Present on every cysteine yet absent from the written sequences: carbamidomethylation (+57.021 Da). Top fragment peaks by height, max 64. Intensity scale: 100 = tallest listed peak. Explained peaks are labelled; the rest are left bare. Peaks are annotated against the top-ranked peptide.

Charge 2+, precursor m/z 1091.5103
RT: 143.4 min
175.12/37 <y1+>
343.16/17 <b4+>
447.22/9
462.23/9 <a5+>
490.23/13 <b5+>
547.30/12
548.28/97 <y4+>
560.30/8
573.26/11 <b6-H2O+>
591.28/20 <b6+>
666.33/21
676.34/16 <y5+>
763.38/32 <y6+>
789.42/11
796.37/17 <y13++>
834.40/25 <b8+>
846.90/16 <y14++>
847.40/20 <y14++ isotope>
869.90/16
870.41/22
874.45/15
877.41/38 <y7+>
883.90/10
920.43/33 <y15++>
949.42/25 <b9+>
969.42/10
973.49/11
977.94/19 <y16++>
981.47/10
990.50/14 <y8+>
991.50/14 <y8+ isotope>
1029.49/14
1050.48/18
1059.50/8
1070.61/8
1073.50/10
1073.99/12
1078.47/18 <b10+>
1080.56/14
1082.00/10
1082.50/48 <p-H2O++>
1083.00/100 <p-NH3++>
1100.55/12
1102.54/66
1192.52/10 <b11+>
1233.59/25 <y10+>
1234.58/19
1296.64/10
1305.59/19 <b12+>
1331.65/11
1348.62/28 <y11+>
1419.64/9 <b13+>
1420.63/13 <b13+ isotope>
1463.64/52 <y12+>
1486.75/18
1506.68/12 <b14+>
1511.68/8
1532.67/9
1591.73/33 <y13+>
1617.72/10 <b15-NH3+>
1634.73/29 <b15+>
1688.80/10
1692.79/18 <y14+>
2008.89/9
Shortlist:
* GGLDFTKDDENINSQPFQ[+0.9840]R [0.95]
Mods: deamidation on Q18
Molecular formula: C93H140N26O35
Monoisotopic mass: 2180.9974 Da
Precursor mass error: +3.9 ppm
Explained intensity: 68%
Bond coverage: 14 of 18
Measured neutral mass: 2181.006 Da
Stretches of unproven order: G1-L3, P16-Q18

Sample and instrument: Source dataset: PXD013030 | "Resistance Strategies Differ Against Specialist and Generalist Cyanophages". Sample details: organism: Synechococcus; treatment: uninfected. The proteins had been digested by trypsin. Instrument = Q Exactive; fragmentation = HCD.